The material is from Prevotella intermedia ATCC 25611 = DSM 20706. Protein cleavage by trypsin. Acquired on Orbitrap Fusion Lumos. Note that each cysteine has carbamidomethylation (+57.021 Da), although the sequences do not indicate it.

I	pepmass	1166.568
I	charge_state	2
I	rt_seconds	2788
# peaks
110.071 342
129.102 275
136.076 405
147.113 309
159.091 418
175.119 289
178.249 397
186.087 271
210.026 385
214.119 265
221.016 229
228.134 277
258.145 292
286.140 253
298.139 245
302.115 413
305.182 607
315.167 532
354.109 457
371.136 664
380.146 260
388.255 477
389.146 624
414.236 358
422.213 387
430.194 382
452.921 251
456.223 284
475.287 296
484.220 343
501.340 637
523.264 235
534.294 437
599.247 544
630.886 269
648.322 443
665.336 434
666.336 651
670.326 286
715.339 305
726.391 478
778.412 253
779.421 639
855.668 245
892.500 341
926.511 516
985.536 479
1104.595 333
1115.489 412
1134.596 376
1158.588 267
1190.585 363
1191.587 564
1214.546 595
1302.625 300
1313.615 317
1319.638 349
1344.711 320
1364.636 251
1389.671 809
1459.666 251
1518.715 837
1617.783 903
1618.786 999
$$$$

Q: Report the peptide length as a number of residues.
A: The peptide is 21 residues long.

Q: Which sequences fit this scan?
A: WDSINVVESNFDSLHNAVTGK
Match confidence: confident

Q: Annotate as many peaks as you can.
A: 1618.786 -> y15 iso1 | 1617.783 -> y15 | 1518.715 -> y14 | 1389.671 -> y13 | 371.136 -> b3-18 | 389.146 -> b3 | 305.182 -> y3 | 599.247 -> b5-17 | 315.167 -> int(SIN) | 926.511 -> y9 | 726.391 -> y7 | 159.091 -> imm. W | 302.115 -> b2 | 422.213 -> int(HNAV) | 430.194 -> int(DSIN) | 414.236 -> int(SINV) | 484.220 -> b4-18 | 110.071 -> imm. H | 147.113 -> y1 | 715.339 -> b6 | 1302.625 -> y12 | 475.287 -> y5 | 258.145 -> int(VTG) | 129.102 -> y1-18

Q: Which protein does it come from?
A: DUF3417 domain-containing protein (CTM62_06735, A0A2D3L7M1), residues 742 to 762; number of other genes with the same peptide: 13.